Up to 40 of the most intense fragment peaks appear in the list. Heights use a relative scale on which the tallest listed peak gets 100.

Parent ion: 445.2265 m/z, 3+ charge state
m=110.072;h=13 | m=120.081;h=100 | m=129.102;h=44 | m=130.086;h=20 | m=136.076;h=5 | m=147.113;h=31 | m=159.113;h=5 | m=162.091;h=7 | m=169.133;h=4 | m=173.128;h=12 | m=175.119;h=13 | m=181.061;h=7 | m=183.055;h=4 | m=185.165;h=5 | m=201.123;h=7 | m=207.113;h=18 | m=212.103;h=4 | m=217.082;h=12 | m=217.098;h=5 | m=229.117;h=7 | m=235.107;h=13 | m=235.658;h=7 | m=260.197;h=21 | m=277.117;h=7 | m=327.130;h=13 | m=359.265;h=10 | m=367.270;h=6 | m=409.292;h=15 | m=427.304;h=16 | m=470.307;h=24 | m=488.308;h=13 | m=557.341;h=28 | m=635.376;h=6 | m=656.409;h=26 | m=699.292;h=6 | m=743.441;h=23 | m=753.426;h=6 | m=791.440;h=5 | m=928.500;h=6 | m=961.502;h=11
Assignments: y1 147.113, y2 260.197, y3 359.265, y4 488.308, y5 635.376, y8 961.502, b6 699.292, y1-H2O 129.102, y1-NH3 130.086, a2 217.082, internal PND 327.130, imm. F 120.081
Possible sequences:
1) DEKPNDFEVLK	0.99
Modifications: none
Mass error: +1.1 ppm
Matched intensity: 49%
Bond coverage: 6 of 10
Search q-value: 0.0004
Protein's organism: Spodoptera frugiperda
Precursor neutral mass: 1332.658 Da
Residues the ladder does not order: D1-K3, P4-D6

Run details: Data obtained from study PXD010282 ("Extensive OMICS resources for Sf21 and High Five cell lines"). The study's record names Spodoptera frugiperda and Trichoplusia ni. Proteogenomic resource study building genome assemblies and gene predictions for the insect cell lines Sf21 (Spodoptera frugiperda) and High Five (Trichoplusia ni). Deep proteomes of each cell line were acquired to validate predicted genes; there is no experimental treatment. The sample: strain: Sf21; material: cells; extract: tryptic peptides, high pH reversed-phase prefractionated; method: MaxQuant Andromeda peak list, HCD FTMS. The enzyme used for digestion was trypsin. Note that fragments of known charge are reported as if singly charged.